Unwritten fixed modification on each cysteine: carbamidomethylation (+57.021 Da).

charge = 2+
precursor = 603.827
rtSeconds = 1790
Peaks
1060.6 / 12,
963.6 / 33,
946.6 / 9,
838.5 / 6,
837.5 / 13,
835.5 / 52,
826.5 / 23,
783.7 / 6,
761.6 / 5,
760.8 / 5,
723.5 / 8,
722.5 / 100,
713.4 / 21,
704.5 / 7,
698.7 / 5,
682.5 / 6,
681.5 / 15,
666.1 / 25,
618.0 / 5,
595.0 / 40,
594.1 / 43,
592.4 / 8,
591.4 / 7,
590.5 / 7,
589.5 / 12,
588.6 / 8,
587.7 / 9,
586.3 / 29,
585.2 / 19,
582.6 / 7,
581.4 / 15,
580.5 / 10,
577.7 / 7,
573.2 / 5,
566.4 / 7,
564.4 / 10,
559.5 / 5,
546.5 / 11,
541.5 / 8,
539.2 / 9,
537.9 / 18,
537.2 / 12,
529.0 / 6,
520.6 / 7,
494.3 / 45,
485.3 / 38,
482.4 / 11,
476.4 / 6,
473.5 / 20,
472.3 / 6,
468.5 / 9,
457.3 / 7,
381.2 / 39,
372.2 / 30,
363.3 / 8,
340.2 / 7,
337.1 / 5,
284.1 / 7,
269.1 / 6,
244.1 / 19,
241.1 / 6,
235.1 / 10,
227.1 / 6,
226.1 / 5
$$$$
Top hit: DQQILDLPHK (prob. 99%)
Modifications: none | Theoretical neutral mass: 1205.6404 Da | Explained intensity: 54% | Protein: Glyceraldehyde-3-phosphate dehydrogenase 1 (gapA, P09124) | Species: Bacillus subtilis | Observed mass: 1205.639 Da | Peptide ends: one end was not made by the enzyme | Residues whose order the peaks leave open: L5-D6
Fragment matches:
284.1: y2
381.2: y3
494.3: y4
722.5: y6
835.5: y7
963.6: y8
482.4: y8++
546.5: y9++
244.1: b2
372.2: b3
485.3: b4
713.4: b6
826.5: b7
1060.6: b9
363.3: y3-H2O
476.4: y4-H2O
592.4: y5-NH3
704.5: y6-H2O
946.6: y8-NH3
473.5: y8-H2O++
226.1: b2-H2O
227.1: b2-NH3
457.3: a4
723.5: y6 iso1

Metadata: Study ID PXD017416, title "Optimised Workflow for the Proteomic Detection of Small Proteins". Biological source: Bacillus subtilis subsp. subtilis str. 168. Sample details: strain: 168 trp+; material: cells (intracellular proteins); extract: Lys-C digest; method: LTQ Orbitrap Elite, CID. Fragmented using CID. MS2 resolution: low (0.5 m/z tolerance).